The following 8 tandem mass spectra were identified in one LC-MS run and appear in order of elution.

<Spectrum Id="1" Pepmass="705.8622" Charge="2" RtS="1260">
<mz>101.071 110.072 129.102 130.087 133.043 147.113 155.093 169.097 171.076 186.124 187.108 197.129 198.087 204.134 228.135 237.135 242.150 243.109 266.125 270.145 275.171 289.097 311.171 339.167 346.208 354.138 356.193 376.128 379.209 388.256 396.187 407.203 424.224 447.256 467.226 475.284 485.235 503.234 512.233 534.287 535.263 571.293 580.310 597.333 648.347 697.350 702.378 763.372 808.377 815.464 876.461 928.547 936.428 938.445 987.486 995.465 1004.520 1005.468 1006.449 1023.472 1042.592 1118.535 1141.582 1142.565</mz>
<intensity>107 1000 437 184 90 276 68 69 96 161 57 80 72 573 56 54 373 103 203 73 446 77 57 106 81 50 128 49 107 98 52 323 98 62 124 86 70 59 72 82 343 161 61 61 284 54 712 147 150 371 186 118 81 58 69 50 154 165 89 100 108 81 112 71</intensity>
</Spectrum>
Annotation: 147.113 y1; 204.134 y2; 275.171 y3; 388.256 y4; 475.284 y5; 763.372 y7; 876.461 y8; 1004.520 y9; 1141.582 y10; 571.293 y10 2+; 171.076 b2; 270.145 b3; 407.203 b4; 535.263 b5; 648.347 b6; 808.377 b7; 936.428 b8; 1023.472 b9; 512.233 b9 2+; 129.102 y1-H2O; 130.087 y1-NH3; 186.124 y2-H2O; 187.108 y2-NH3; 987.486 y9-NH3; 1006.449 b9-NH3; 503.234 b9-H2O 2+; 1118.535 b10-H2O; 242.150 a3; 379.209 a4; 697.350 precursor-NH3 2+; 237.135 int(VH); 266.125 int(HQ); 289.097 int(C[Carbamidomethyl]Q); 376.128 int(C[Carbamidomethyl]QS); 101.071 imm Q; 110.072 imm H; 133.043 imm C(cam)
Peptide matches: {"[Acetyl]-GAVHQLC[Carbamidomethyl]QSLAGK": 0.99}
Chemical formula: C59H99N19O19S
Protein match: Dihydropteridine reductase (QDPR, P09417)

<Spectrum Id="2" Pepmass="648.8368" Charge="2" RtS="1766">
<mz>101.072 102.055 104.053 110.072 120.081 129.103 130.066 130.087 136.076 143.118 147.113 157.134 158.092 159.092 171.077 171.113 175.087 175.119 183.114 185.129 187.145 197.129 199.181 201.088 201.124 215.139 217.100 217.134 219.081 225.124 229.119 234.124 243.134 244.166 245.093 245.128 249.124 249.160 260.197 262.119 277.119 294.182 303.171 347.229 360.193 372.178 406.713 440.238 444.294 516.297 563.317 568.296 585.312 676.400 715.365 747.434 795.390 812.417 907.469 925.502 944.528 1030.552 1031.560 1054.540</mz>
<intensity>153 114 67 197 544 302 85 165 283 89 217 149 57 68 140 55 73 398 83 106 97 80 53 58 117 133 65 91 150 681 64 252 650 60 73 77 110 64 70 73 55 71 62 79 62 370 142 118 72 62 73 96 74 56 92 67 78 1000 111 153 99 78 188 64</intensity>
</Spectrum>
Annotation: 175.119 y1; 440.238 y4; 568.296 y5; 715.365 y6; 812.417 y7; 406.713 y7 2+; 925.502 y8; 1054.540 y9; 243.134 b2; 372.178 b3; 158.092 y1-NH3; 795.390 y7-NH3; 225.124 b2-H2O; 102.055 a1; 215.139 a2; 217.134 int(PF-CO); 245.128 int(PF); 101.072 imm Q; 110.072 imm H; 120.081 imm F
Peptide matches: {"[Acetyl]-SLELPFQGAHR": 0.99}
Chemical formula: C58H89N17O17
Protein match: Myelin-associated glycoprotein (MAG, P20916)

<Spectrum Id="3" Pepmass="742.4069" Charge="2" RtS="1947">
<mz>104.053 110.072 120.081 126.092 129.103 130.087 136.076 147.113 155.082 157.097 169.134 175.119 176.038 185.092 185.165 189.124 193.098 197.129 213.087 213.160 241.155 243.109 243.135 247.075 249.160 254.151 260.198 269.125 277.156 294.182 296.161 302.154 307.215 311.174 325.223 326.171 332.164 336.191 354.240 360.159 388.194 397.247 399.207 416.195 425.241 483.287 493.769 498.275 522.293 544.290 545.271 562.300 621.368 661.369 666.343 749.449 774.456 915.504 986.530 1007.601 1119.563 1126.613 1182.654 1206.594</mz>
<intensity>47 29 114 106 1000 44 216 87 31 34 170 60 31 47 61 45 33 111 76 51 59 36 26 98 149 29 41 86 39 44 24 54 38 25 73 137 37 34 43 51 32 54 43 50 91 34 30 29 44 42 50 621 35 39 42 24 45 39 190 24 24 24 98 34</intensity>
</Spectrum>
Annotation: 147.113 y1; 294.182 y2; 562.300 y5; 661.369 y6; 774.456 y7; 986.530 y9; 493.769 y9 2+; 1182.654 y11; 302.154 b2; 399.207 b3; 498.275 b4; 129.103 y1-H2O; 130.087 y1-NH3; 277.156 y2-NH3; 545.271 y5-NH3; 254.151 int(VPG); 269.125 int(PGN); 325.223 int(KPV); 326.171 int(PDL); 416.195 int(PGNF); 425.241 int(VPDL); 522.293 int(PVPDL); 104.053 imm M; 120.081 imm F
Peptide matches: {"[Acetyl]-MKPVPDLVPGNFK": 0.99}
Chemical formula: C69H110N16O18S
Protein match: Fibrinogen alpha chain (FGA, P02671)

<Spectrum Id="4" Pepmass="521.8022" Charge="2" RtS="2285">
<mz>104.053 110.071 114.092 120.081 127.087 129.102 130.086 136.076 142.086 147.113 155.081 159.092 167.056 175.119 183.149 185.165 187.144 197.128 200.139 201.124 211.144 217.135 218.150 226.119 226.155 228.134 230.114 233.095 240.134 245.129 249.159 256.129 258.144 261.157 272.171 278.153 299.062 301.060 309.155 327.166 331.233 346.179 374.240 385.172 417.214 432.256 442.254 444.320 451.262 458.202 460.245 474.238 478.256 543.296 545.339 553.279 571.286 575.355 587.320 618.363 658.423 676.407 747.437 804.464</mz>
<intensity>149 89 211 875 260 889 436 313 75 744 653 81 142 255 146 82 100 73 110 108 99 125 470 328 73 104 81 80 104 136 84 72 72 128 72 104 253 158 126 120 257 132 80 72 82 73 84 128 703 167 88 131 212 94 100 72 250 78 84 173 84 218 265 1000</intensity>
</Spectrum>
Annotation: 147.113 y1; 218.150 y2; 331.233 y3; 444.320 y4; 575.355 y5; 676.407 y6; 747.437 y7; 804.464 y8; 451.262 y9 2+; 142.086 b1; 129.102 y1-H2O; 130.086 y1-NH3; 200.139 y2-H2O; 201.124 y2-NH3; 442.254 y9-H2O 2+; 278.153 b3-H2O; 114.092 a1; 211.144 a2; 226.119 int(PGA); 230.114 int(GAT); 327.166 int(PGAT); 346.179 int(TML); 417.214 int(ATML); 104.053 imm M
Peptide matches: {"[Acetyl]-VPGATMLLAK": 0.99}
Chemical formula: C47H83N11O13S
Protein match: Methylmalonate-semialdehyde/malonate-semialdehyde dehydrogenase [acylating], mitochondrial (ALDH6A1, Q02252)

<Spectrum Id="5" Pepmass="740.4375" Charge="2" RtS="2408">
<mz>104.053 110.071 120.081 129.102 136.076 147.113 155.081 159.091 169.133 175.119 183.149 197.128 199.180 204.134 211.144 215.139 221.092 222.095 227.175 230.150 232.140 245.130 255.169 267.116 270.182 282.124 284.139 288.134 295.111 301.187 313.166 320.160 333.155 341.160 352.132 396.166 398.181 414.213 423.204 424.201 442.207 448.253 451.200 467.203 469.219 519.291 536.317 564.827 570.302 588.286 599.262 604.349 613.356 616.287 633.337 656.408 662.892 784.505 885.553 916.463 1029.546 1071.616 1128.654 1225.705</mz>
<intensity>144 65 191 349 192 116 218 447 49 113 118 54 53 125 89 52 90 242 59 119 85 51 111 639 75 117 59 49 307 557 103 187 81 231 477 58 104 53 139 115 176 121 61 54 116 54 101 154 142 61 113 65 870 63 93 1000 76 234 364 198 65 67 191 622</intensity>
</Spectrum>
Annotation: 175.119 y1; 232.140 y2; 656.408 y6; 784.505 y7; 885.553 y8; 1071.616 y9; 536.317 y9 2+; 1128.654 y10; 564.827 y10 2+; 1225.705 y11; 613.356 y11 2+; 662.892 y12 2+; 255.169 b2; 604.349 y11-H2O 2+; 227.175 a2; 341.160 int(PGW); 442.207 int(PGWT); 570.302 int(PGWTK); 159.091 imm W
Peptide matches: {"[Acetyl]-LVPGWTKPITIGR": 0.99}
Chemical formula: C70H114N18O17
Protein match: Isocitrate dehydrogenase [NADP], mitochondrial (IDH2, P48735)

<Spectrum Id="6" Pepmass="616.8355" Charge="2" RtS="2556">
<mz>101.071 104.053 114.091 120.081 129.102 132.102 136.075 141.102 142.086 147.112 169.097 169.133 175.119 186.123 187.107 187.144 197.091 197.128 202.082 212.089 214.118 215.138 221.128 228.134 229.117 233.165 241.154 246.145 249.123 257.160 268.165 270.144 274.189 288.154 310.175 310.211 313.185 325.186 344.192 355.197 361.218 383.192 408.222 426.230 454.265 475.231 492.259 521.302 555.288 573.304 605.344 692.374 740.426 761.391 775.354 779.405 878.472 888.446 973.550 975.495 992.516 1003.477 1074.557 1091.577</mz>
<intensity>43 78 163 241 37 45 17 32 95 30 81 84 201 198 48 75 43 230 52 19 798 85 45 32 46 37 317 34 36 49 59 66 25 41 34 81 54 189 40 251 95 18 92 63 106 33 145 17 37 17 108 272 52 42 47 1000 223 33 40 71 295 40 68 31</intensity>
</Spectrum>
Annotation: 175.119 y1; 274.189 y2; 361.218 y3; 492.259 y4; 605.344 y5; 692.374 y6; 779.405 y7; 878.472 y8; 992.516 y9; 1091.577 y10; 142.086 b1; 241.154 b2; 355.197 b3; 454.265 b4; 257.160 y2-NH3; 344.192 y3-NH3; 475.231 y4-NH3; 761.391 y7-H2O; 975.495 y9-NH3; 1074.557 y10-NH3; 114.091 a1; 169.097 int(VS-H2O); 186.123 int(VN-CO); 187.107 int(VS); 214.118 int(VN); 270.144 int(SSI-H2O); 288.154 int(SSI); 313.185 int(VNV); 104.053 imm M
Peptide matches: {"[Acetyl]-VVNVSSIMSVR": 0.99}
Chemical formula: C52H93N15O17S
Protein match: Carbonyl reductase [NADPH] 1 (CBR1, P16152)

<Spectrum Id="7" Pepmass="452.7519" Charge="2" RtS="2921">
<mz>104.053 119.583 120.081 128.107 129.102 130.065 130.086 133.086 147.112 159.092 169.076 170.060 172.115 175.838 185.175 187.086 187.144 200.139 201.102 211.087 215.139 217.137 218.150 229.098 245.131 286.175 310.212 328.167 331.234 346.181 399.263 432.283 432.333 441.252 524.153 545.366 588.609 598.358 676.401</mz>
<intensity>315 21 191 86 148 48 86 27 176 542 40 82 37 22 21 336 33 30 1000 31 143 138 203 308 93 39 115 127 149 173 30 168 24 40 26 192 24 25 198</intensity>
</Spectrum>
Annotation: 147.112 y1; 218.150 y2; 331.234 y3; 432.283 y4; 545.366 y5; 676.401 y6; 229.098 b1; 129.102 y1-H2O; 130.086 y1-NH3; 200.139 y2-H2O; 201.102 a1; 187.144 int(LT-CO); 215.139 int(LT); 217.137 int(ML-CO); 245.131 int(ML); 286.175 int(TLA); 328.167 int(MLT-H2O); 346.181 int(MLT); 399.263 int(LTLA); 104.053 imm M; 159.092 imm W
Peptide matches: {"[Acetyl]-WMLTLAK": 0.99}
Chemical formula: C43H69N9O10S
Protein match: 2',3'-cyclic-nucleotide 3'-phosphodiesterase (CNP, P09543)

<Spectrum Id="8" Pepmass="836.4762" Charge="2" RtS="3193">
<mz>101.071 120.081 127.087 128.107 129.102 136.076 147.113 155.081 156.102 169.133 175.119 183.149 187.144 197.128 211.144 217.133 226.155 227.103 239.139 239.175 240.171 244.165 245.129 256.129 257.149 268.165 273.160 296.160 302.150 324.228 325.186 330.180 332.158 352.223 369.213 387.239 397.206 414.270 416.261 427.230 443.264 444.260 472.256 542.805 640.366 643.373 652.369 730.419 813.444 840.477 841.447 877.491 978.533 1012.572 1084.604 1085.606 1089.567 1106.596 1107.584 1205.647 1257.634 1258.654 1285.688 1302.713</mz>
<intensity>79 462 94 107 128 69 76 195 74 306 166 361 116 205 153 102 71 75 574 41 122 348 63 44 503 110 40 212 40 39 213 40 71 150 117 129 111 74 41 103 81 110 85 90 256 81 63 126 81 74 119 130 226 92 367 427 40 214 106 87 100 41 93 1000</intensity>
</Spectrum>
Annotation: 175.119 y1; 416.261 y3; 730.419 y6; 877.491 y7; 978.533 y8; 1106.596 y9; 1302.713 y11; 156.102 b1; 257.149 b2; 1089.567 y9-NH3; 1285.688 y11-NH3; 239.139 b2-H2O; 352.223 b3-H2O; 128.107 a1; 325.186 int(PVQ); 101.071 imm Q; 120.081 imm F
Peptide matches: {"[Acetyl]-ITIPVQTFSNLQIR": 0.99}
Chemical formula: C76H126N20O22
Protein match: Glial fibrillary acidic protein (GFAP, P14136)
Probably co-isolated: IGFGPIPFSLPEGLPK, charge 2, m/z 834.97; its peaks: 147.113 y1; 244.165 y2; 414.270 y4; 472.256 b5; 640.366 y6; 840.477 y8; 1084.604 y10

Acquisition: Sample organism: Homo sapiens. Recorded for this sample: run type: fraction series; material: post-mortem brain tissue; clinical group: dementia; fraction: ERLIC fraction 04. Peptides were produced with trypsin as the protease. Fragmentation used: HCD.